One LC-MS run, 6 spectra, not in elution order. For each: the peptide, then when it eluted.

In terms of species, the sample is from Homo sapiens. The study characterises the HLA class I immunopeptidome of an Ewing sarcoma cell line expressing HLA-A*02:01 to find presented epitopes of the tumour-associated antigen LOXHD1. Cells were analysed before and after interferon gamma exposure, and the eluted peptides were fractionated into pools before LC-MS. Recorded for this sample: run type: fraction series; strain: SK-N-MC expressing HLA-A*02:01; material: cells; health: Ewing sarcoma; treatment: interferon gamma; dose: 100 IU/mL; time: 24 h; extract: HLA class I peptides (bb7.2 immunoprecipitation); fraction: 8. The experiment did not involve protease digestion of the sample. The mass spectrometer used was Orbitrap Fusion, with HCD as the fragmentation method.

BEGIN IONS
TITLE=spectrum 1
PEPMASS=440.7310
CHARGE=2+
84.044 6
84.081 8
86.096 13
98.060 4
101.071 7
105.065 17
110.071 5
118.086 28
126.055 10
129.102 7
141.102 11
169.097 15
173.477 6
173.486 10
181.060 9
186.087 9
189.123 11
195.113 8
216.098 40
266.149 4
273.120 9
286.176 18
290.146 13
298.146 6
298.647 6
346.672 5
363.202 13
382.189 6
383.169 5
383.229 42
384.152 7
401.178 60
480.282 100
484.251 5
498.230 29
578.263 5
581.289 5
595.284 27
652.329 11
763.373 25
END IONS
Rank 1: SQGQPPPAV (prob. 99%)
Interpreted peaks:
84.044	immonium Q-NH3
101.071	immonium Q
118.086	y1
141.102	internal PA-CO
169.097	internal PA
186.087	internal QG
189.123	y2
195.113	internal PP
216.098	b2
266.149	internal PPA
273.120	b3
286.176	y3
363.202	internal PPPA
383.169	b4-H2O
383.229	y4
384.152	b4-NH3
401.178	b4
480.282	y5
498.230	b5
595.284	b6
763.373	b8
RT (min): 31.8

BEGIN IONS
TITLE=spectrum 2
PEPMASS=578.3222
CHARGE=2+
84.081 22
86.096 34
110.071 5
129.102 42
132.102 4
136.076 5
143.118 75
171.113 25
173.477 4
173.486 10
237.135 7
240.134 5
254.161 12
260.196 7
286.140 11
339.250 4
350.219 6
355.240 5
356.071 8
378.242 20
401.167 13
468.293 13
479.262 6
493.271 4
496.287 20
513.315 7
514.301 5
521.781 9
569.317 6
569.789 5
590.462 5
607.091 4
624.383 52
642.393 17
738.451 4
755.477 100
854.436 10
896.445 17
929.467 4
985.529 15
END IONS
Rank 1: GLDDPRLEKL (prob. 99%)
Interpreted peaks:
84.081	immonium K-NH3
86.096	immonium L/I
132.102	y1
143.118	a2
171.113	b2
254.161	internal PR
260.196	y2
286.140	b3
378.242	y6(2+)
401.167	b4
493.271	y8(2+)
496.287	internal PRLE
569.317	parent-H2O(2+)
624.383	internal PRLEK
738.451	y6-NH3
755.477	y6
896.445	b8
985.529	y8
RT (min): 49.7

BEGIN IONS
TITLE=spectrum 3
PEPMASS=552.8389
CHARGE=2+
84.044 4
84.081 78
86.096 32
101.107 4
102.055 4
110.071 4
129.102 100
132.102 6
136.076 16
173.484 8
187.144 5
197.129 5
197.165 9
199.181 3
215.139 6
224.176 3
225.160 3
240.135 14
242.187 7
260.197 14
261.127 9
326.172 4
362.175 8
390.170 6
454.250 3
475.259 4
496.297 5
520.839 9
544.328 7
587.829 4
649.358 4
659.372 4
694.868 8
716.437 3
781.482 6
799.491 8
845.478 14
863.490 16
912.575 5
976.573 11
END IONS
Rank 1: KLTIM(ox)LEKL (prob. 99%)
Interpreted peaks:
84.044	immonium E-H2O
84.081	immonium K-NH3
86.096	immonium L/I
101.107	a1
102.055	immonium E
132.102	y1
224.176	b2-H2O
225.160	b2-NH3
242.187	b2
260.197	y2
362.175	internal TIM(ox)
390.170	internal M(ox)LE
475.259	internal LTIM(ox)
520.839	parent-CH4SO(2+)
544.328	parent-NH3(2+)
649.358	y5
716.437	b6
781.482	b7-CH4SO
799.491	y7-CH4SO
845.478	b7
863.490	y7
912.575	y8-CH4SO
976.573	y8
RT (min): 58.7

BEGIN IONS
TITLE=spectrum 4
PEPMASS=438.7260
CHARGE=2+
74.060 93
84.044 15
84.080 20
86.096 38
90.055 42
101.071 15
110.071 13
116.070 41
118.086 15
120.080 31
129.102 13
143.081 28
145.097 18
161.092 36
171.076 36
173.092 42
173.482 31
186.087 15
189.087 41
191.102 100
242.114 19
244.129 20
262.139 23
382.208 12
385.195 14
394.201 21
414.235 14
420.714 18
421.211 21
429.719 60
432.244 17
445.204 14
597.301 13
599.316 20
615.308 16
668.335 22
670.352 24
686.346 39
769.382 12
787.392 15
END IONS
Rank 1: STAGQGLATA (prob. 99%)
Interpreted peaks:
74.060	immonium T
84.044	immonium Q-NH3
86.096	immonium L/I
90.055	y1
101.071	immonium Q
161.092	a2
171.076	b2-H2O
173.092	y2-H2O
186.087	internal GQ
189.087	b2
191.102	y2
242.114	b3-H2O
244.129	y3-H2O
262.139	y3
414.235	y5-H2O
429.719	parent-H2O(2+)
432.244	y5
445.204	b5
597.301	b7-H2O
599.316	y7-H2O
615.308	b7
668.335	b8-H2O
670.352	y8-H2O
686.346	b8
769.382	b9-H2O
787.392	b9
RT (min): 32.3

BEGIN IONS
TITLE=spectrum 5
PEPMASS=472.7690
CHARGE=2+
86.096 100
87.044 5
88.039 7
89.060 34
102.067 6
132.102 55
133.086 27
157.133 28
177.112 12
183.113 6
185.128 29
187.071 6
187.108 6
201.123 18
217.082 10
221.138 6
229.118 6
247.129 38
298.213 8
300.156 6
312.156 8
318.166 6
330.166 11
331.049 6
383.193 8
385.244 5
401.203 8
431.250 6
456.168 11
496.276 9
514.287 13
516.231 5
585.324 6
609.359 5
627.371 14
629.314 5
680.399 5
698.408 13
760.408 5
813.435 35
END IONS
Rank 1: ALLSELADL (prob. 99%)
Interpreted peaks:
86.096	immonium L/I
88.039	immonium D
132.102	y1
157.133	a2
183.113	internal LS-H2O
185.128	b2
187.071	internal AD
201.123	internal LS
217.082	internal SE
229.118	y2-H2O
247.129	y2
298.213	b3
300.156	y3-H2O
312.156	internal LSE-H2O
318.166	y3
330.166	internal LSE
385.244	b4
401.203	internal SELA
431.250	y4
496.276	b5-H2O
514.287	b5
609.359	b6-H2O
627.371	b6
629.314	y6-H2O
680.399	b7-H2O
698.408	b7
760.408	y7
813.435	b8
RT (min): 105.1

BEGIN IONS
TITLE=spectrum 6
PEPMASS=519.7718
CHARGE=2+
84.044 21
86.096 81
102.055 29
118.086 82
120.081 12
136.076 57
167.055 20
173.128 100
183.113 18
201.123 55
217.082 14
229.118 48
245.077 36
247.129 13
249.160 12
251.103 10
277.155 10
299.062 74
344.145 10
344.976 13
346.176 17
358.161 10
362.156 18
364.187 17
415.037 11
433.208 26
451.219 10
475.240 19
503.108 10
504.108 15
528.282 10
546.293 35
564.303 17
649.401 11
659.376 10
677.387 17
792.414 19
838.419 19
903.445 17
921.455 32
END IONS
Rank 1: SLYSILDEV (prob. 99%)
Interpreted peaks:
84.044	immonium E-H2O
86.096	immonium L/I
102.055	immonium E
118.086	y1
136.076	immonium Y
173.128	a2
183.113	b2-H2O
201.123	b2
217.082	internal DE-CO
229.118	y2-H2O
245.077	internal DE
247.129	y2
249.160	internal LY-CO
251.103	internal YS
277.155	internal LY
344.145	y3-H2O
346.176	b3-H2O
358.161	internal LDE
362.156	y3
364.187	b3
433.208	b4-H2O
451.219	b4
475.240	y4
546.293	b5-H2O
564.303	b5
659.376	b6-H2O
677.387	b6
792.414	b7
838.419	y7
903.445	b8-H2O
921.455	b8
RT (min): 105.5